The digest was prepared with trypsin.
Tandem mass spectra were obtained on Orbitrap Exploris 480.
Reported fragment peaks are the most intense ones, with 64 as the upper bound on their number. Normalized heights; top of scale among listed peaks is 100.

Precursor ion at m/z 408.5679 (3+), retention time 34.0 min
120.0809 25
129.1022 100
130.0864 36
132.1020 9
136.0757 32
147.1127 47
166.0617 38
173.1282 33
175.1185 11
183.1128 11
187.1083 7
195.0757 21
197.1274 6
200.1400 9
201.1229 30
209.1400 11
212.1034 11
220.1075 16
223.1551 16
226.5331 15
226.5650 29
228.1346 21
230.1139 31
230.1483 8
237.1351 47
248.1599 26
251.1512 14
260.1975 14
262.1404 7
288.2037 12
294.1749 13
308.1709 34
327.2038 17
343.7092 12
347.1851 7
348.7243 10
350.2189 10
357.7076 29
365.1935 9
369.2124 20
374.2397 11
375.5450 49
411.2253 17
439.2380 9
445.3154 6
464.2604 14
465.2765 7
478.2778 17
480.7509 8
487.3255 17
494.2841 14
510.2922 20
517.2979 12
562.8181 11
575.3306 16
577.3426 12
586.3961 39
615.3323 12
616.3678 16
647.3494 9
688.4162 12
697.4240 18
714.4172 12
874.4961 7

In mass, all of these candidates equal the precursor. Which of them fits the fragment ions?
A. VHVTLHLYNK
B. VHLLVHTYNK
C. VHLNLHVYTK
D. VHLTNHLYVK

C = VHLNLHVYTK. Series b and y, matched ions: 4 for A, 5 for B, 12 for C and 5 for D.

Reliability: 0.99
Fragment annotation:
129.1022,y1-H2O
130.0864,y1-NH3
136.0757,imm. Y
147.1127,y1
209.1400,a2
230.1483,y2-H2O
237.1351,b2
248.1599,y2
350.2189,b3
357.7076,b6 2+
365.1935,int HLN
375.5450,y9 3+
411.2253,y3
464.2604,b4
478.2778,int HLNL
494.2841,y8 2+
510.2922,y4
562.8181,y9 2+
577.3426,b5
647.3494,y5